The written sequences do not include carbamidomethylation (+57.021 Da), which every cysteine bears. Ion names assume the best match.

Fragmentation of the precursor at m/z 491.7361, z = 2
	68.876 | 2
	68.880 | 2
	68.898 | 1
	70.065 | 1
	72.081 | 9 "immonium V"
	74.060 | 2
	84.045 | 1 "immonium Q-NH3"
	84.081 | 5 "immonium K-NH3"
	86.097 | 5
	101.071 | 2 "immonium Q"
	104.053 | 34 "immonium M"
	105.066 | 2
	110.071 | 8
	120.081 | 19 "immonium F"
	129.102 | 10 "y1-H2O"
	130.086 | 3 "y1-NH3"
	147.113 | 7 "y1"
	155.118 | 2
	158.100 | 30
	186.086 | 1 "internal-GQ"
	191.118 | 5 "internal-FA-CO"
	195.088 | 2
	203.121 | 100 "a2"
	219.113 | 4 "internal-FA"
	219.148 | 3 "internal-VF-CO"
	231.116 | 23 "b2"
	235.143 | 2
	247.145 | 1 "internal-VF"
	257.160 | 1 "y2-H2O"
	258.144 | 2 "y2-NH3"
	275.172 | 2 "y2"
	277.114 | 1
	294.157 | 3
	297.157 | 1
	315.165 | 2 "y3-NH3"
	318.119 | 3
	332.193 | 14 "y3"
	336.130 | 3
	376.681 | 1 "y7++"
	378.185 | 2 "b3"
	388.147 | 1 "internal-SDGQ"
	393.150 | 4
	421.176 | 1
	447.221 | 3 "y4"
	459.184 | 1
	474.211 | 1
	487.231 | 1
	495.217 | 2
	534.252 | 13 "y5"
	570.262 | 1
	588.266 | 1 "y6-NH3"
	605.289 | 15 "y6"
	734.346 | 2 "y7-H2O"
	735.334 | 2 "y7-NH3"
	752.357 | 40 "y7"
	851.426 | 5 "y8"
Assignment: MVFASDGQK (confidence 99%)
Modifications: none | Calculated mass: 981.4590 Da | Precursor mass error: -1.3 ppm | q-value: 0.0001 | Precursor neutral mass: 981.458 Da | Order taken from the database: none

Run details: The biological source of the sample is Caenorhabditis elegans. The peptides come from proteins digested with trypsin. Acquisition details: instrument Q Exactive HF, fragmentation HCD.